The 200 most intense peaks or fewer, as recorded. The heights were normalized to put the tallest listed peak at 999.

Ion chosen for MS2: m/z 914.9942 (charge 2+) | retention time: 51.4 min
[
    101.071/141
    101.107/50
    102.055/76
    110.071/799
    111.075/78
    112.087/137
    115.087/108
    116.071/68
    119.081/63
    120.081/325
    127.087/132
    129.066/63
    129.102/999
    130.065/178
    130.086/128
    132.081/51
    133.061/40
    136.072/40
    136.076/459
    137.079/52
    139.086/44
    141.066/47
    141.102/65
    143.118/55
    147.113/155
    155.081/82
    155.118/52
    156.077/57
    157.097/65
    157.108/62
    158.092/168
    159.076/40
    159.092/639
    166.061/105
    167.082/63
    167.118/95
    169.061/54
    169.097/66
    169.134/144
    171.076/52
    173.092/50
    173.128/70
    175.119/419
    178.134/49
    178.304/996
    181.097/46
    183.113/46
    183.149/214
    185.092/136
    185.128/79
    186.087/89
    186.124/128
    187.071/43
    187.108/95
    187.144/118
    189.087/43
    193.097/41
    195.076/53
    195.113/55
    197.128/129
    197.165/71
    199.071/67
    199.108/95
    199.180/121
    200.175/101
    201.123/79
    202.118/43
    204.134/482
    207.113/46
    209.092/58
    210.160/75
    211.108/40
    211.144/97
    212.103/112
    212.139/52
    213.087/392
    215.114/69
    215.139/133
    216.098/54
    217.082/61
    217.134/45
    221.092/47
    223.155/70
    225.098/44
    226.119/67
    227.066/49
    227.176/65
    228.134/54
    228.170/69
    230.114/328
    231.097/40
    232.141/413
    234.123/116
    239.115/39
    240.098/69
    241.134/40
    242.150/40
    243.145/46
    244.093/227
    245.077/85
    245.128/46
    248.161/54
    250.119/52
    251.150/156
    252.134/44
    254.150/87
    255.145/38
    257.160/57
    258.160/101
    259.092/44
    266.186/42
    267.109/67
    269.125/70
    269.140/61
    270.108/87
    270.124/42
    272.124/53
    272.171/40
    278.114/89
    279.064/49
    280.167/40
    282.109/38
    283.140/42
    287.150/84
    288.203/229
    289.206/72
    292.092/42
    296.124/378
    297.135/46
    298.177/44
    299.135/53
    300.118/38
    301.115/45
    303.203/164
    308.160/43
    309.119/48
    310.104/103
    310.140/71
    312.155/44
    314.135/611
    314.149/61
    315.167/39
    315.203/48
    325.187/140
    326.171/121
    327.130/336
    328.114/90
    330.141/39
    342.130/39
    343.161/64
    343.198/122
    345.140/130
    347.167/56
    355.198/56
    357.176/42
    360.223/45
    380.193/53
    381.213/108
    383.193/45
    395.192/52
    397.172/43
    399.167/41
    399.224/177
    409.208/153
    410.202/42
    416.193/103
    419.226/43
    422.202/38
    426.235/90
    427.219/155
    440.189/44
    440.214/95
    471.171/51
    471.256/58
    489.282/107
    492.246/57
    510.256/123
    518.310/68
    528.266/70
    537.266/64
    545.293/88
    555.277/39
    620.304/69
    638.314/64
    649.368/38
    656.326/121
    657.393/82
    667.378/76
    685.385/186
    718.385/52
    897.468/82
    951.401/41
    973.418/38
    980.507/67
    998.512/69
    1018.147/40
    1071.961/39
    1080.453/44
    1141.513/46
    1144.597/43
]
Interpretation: KVDQTLPDTITQWVGK (near certain, 99%)
Molecular formula: C82H133N21O26; Calculated monoisotopic mass: 1827.9731 Da; Precursor mass error: +0.4 ppm; Matched intensity: 22%; Backbone bonds with an ion: 11 of 15; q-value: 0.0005; Protein's organism: Scylla paramamosain; Measured neutral mass: 1827.974 Da
Fragment annotation:
y1-H2O 129.102
Imm-W 159.092
y2 204.134
b6 685.385
y3 303.203
y1 147.113
Imm-Q 101.071
b3-H2O 325.187
y2-H2O 186.124
y1-NH3 130.086
b3 343.198
b3-NH3 326.171
y4 489.282
a2 200.175
b2-NH3 211.144
y2-NH3 187.108
a6 657.393
b8 897.468
b6-H2O 667.378
b2-H2O 210.160
b2 228.170
b9 998.512
b9-H2O 980.507
b4 471.256
y6 718.385
a1 101.107
a3 315.203
y10 1144.597
b5-NH3 555.277

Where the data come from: Organism(s): Scylla paramamosain. The protease here was trypsin. The instrument in this experiment was Orbitrap Fusion Lumos; ions were fragmented by HCD.